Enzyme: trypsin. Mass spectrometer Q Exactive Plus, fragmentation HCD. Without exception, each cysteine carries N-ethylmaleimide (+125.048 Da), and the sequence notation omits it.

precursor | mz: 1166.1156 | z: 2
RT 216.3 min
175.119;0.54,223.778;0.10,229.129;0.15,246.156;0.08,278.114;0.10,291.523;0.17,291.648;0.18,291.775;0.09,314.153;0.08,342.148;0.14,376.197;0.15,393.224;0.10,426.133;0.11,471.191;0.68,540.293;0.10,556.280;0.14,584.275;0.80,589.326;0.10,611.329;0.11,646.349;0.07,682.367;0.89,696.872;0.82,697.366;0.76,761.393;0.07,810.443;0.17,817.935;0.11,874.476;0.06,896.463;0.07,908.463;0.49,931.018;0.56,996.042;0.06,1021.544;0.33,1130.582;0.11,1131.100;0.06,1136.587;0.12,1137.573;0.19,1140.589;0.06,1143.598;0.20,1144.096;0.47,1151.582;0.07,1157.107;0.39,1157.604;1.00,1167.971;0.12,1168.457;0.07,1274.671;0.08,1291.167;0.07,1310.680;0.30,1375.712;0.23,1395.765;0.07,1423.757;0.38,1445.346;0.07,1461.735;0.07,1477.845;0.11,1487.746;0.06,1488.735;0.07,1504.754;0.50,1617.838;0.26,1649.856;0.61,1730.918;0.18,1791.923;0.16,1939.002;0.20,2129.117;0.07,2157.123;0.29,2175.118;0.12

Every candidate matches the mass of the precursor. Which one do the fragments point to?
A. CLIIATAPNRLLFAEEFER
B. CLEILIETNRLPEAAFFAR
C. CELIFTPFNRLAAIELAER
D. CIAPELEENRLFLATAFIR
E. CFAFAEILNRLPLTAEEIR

Candidate B.

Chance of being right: 99%
Peak labels:
y1	175.119
y2	246.156
y3	393.224
y4	540.293
y5	611.329
y6	682.367
y8	908.463
y9	1021.544
y10 2+	589.326
y11 2+	646.349
y12 2+	696.872
y13 2+	761.393
y14 2+	817.935
y15 2+	874.476
y16 2+	931.018
b2	342.148
b3	471.191
b4	584.275
b6	810.443
b10	1310.680
b11	1423.757
b13	1649.856
b15	1791.923
b15 2+	896.463
b16	1939.002
y2-NH3	229.129
y3-NH3	376.197
y11-NH3	1274.671
y12-NH3	1375.712
y13-NH3	1504.754
y14-NH3	1617.838
y15-NH3	1730.918
a2	314.153
a4	556.280
a11	1395.765
prec-H2O 2+	1157.107
prec-NH3 2+	1157.604